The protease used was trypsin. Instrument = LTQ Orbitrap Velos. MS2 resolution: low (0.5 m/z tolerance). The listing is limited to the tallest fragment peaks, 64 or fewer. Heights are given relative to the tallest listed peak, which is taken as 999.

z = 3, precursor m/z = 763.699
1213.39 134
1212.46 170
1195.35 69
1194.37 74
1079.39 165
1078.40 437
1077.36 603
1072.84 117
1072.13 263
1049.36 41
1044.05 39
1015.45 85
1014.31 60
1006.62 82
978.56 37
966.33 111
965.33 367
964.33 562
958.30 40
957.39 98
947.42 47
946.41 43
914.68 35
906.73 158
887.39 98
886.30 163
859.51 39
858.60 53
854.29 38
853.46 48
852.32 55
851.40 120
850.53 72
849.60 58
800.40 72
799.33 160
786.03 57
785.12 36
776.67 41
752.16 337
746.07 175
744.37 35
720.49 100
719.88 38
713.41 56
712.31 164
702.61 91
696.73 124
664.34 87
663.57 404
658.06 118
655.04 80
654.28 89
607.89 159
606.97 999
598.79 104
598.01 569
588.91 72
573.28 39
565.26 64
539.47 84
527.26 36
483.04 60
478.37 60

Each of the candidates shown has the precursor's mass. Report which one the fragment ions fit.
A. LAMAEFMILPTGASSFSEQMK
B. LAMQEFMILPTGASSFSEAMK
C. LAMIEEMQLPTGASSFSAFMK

The answer is B. Compare the matched b and y ions: 3 for A, 18 for B and 1 for C.

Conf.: high
Fragment ions:
mz,ion
478.37,y4
565.26,y5
573.28,b5
606.97,y12^2
654.28,y13-H2O^2
658.06,b12-H2O^2
663.57,y13^2
702.61,b13^2
712.31,y6
713.41,y6 isotope
719.88,y14^2
746.07,b14^2
799.33,y7
800.40,y7 isotope
851.40,b7
852.32,b7 isotope
886.30,y8
887.39,y8 isotope
906.73,b17^2
946.41,b8-H2O
947.42,b8-NH3
957.39,y9
958.30,y9 isotope
964.33,b8
965.33,b8 isotope
1006.62,b19^2
1014.31,y10
1072.13,b20^2
1077.36,b9
1078.40,b9 isotope
1212.46,y12
1213.39,y12 isotope